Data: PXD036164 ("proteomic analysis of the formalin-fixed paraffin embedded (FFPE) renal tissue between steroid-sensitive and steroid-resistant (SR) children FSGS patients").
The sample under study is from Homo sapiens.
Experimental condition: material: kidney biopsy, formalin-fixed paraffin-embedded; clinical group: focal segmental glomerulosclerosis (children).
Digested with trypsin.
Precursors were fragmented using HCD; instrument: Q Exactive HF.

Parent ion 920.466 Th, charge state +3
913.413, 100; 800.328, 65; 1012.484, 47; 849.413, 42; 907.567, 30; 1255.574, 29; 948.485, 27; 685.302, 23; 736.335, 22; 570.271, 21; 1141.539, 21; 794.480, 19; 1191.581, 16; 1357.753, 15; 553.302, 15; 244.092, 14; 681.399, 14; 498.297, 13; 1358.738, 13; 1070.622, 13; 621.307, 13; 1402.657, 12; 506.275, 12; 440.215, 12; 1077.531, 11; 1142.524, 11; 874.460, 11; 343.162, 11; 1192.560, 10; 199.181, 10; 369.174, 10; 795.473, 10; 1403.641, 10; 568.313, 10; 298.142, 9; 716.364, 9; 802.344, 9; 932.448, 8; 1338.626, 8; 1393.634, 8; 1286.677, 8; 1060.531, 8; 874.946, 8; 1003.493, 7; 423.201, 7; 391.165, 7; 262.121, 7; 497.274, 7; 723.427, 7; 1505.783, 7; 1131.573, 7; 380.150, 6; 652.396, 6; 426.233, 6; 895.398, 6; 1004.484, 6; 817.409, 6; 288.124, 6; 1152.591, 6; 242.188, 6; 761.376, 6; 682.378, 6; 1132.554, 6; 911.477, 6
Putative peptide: LLKPAEAALYTDAFNEVIDDFM[+15.9949]TR
Confidence in the match: firm
Modified residues: oxidation on M22; Chemical formula: C124H191N29O40S; From protein: Sterol 26-hydroxylase, mitochondrial (CYP27A1, Q02318); Location: 165-188; Neutral mass: 2758.376 Da
Fragment assignments: 199.181 [a2+], 242.188 [int. LK], 244.092 [int. NE], 262.121 [int. FN], 298.142 [int. PAE], 343.162 [int. NEV], 380.150 [int. YTD], 391.165 [int. FNE], 423.201 [y3+], 440.215 [int. PAEAA], 506.275 [y4-CH4SO+], 553.302 [int. PAEAAL], 570.271 [y4+], 652.396 [b6+], 685.302 [y5+], 723.427 [b7+], 736.335 [y6-CH4SO+], 794.480 [b8+], 800.328 [y6+], 849.413 [y7-CH4SO+], 874.460 [b16++], 895.398 [y7-H2O+], 907.567 [b9+], 913.413 [y7+], 948.485 [y8-CH4SO+], 1012.484 [y8+], 1070.622 [b10+], 1077.531 [y9-CH4SO+], 1141.539 [y9+], 1255.574 [y10+], 1286.677 [b12+], 1357.753 [b13+], 1402.657 [y11+]